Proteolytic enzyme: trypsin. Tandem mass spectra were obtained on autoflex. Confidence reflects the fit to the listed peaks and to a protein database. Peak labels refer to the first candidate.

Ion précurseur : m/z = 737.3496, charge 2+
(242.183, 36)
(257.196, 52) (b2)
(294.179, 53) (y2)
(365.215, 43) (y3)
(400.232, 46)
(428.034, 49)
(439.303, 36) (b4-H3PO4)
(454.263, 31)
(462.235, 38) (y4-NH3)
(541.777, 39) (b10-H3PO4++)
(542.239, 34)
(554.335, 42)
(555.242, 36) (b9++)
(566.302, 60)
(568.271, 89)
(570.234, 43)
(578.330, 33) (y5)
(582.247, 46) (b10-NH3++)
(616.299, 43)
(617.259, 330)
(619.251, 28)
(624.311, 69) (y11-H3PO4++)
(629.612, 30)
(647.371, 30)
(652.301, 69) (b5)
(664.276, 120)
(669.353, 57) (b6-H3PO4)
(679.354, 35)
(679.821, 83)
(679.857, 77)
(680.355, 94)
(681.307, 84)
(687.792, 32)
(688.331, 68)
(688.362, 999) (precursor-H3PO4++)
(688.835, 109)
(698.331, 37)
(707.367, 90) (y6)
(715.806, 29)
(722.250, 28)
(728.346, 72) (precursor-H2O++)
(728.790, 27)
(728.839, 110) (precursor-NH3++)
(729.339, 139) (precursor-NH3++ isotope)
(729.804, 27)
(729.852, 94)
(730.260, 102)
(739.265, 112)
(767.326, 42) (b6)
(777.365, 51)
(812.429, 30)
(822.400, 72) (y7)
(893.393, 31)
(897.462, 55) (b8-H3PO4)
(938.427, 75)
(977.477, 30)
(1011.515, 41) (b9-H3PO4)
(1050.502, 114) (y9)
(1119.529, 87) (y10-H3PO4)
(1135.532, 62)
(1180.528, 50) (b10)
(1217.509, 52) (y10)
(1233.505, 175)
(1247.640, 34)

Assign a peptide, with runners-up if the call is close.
{"KKS[+79.9663]LDDEVNAFK": "99%"}

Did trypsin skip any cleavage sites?
2, after K1 and K2.